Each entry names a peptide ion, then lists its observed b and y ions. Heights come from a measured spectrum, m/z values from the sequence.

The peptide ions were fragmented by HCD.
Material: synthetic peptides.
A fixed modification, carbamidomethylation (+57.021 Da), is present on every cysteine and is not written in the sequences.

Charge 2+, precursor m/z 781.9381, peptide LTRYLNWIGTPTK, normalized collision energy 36
147.1128=35 <y1>
215.1390=2 <b2>
248.1605=33 <y2>
345.2133=100 <y3>
371.2401=9 <b3>
446.2609=8 <y4>
474.2585=5 <b7^2>
503.2824=12 <y5>
534.3035=4 <b4>
559.3113=1 <b9^2>
616.3665=5 <y6>
647.3875=5 <b5>
761.4304=32 <b6>
802.4457=2 <y7>
916.4887=2 <y8>
947.5098=52 <b7>
1060.5939=19 <b8>
1117.6152=21 <b9>
1192.6361=2 <y10>
1218.6630=23 <b10>
1416.7634=2 <b12>

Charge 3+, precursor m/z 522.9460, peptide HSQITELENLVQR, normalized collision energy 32
175.1190=74 <y1>
225.0982=11 <b2>
284.1479=16 <b5^2>
303.1775=45 <y2>
353.1568=26 <b3>
402.2459=95 <y3>
466.2408=38 <b4>
515.3300=40 <y4>
629.3729=81 <y5>
696.3311=100 <b6>
758.4155=66 <y6>
809.4152=26 <b7>
871.4996=27 <y7>
938.4578=26 <b8>
1052.5007=20 <b9>

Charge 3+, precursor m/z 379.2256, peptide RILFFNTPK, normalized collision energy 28
147.1128=15 <y1>
244.1656=68 <y2>
270.1924=35 <b2>
303.6659=2 <y5^2>
345.2133=15 <y3>
377.2001=1 <y6^2>
383.2765=100 <b3>
459.2562=25 <y4>
530.3449=75 <b4>
606.3246=42 <y5>
677.4133=6 <b5>
753.3930=11 <y6>
791.4563=2 <b6>

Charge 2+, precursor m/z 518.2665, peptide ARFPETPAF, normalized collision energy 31
166.0863=86 <y1>
228.1455=7 <b2>
237.1234=12 <y2>
334.1761=47 <y3>
351.6821=6 <b6^2>
375.2139=8 <b3>
400.2085=15 <b7^2>
435.2238=5 <y4>
435.7271=4 <b8^2>
601.3093=37 <b5>
702.3569=100 <b6>
870.4468=47 <b8>

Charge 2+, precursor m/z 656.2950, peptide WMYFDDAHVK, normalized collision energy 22
147.1128=4 <y1>
246.1812=4 <y2>
318.1271=45 <b2>
383.2401=3 <y3>
454.2773=5 <y4>
481.1904=12 <b3>
497.7351=10 <y8^2>
533.7080=1 <b8^2>
563.2553=5 <y9^2>
569.3042=5 <y5>
583.2422=1 <b9^2>
628.2588=1 <b4>
684.3311=13 <y6>
743.2858=1 <b5>
831.3995=32 <y7>
858.3127=1 <b6>
929.3498=1 <b7>
994.4629=100 <y8>
1066.4087=2 <b8>
1125.5034=14 <y9>
1165.4772=3 <b9>